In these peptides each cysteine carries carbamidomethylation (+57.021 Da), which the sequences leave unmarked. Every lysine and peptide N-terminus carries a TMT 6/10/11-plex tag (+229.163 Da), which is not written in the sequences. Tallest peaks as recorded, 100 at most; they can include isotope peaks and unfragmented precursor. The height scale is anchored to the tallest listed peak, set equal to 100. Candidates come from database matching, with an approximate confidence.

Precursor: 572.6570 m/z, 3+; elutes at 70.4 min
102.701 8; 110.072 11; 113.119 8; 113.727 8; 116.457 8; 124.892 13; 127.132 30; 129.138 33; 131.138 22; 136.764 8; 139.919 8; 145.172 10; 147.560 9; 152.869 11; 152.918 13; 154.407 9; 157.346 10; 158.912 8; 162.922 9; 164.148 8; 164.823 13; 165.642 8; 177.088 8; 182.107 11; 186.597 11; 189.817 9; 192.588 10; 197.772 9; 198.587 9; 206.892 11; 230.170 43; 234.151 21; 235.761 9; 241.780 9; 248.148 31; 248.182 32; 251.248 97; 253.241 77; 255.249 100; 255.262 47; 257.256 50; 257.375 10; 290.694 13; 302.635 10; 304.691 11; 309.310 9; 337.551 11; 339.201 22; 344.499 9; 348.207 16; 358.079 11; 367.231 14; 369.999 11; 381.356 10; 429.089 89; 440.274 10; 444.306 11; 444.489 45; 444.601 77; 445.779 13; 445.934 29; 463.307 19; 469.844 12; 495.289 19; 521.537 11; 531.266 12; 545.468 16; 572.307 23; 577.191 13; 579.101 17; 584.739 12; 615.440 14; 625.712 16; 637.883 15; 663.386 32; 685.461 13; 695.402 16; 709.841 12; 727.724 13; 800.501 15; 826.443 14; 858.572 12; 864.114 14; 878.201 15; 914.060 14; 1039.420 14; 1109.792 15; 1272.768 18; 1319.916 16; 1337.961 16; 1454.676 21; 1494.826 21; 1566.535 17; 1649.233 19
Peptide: HQISMQVAESK, 0.90
Mods: only the fixed ones | Formula: C68[13C]8H128N18[15N]2O22S | Precursor error: +2.9 ppm | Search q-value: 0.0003 | Measured neutral mass: 1714.949 Da
Explained peaks: 110.072 Imm-H, 127.132 tag reporter, 129.138 tag reporter, 131.138 tag reporter, 230.170 whole tag, 248.148 b2^2, 304.691 b3^2, 339.201 b4-H2O^2, 348.207 b4^2, 367.231 b1, 463.307 y2, 495.289 b2, 663.386 y4, 695.402 b4, 826.443 b5

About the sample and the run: Organism: Cyprinodon variegatus. Experimental condition: run type: fraction series; material: liver; sex: male; TMT mix: 5 ethinyl estradiol 100 ng/L pools and 5 solvent control (DMSO) pools; time: 7 days exposure. The digestion used trypsin. The data come from LTQ Orbitrap Elite.